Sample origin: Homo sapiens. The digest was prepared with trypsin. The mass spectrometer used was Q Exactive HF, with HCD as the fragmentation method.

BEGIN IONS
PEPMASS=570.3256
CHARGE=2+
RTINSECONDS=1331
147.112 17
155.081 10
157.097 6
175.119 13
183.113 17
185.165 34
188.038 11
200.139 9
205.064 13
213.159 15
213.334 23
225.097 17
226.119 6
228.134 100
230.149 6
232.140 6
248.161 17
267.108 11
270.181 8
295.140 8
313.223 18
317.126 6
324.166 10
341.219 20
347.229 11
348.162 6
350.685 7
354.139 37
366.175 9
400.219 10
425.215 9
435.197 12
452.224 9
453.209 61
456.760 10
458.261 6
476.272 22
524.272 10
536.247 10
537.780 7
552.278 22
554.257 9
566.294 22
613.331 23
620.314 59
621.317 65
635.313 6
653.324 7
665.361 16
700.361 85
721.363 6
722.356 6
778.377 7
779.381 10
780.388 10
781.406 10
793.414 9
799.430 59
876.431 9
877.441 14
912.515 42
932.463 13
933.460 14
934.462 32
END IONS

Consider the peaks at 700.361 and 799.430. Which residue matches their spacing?
The spacing of 99.069 matches valine (V), whose residue mass is 99.068.

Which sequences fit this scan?
AGVLVSHEVTK (very strong)

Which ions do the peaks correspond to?
y1 = 147.112, a3 = 200.139, b3 = 228.134, y2-H2O = 230.149, y2 = 248.161, internal-GVL = 270.181, a4 = 313.223, internal-VSH = 324.166, b4 = 341.219, y3 = 347.229, y6^2 = 350.685, internal-SHE = 354.139, internal-HEV = 366.175, y7^2 = 400.219, internal-VSHE = 453.209, y8^2 = 456.760, y4-H2O = 458.261, y4 = 476.272, y5 = 613.331, y6 = 700.361, b8 = 793.414, y7 = 799.430, y8 = 912.515
Probable second peptide in the scan: GM[+15.9949]GPGTPAGYGR, 2+, precursor 568.76. Ions: y1 = 175.119, b2 = 205.064, y2 = 232.140, y4 = 452.224, y6 = 620.314, y7 = 721.363, y10 = 932.463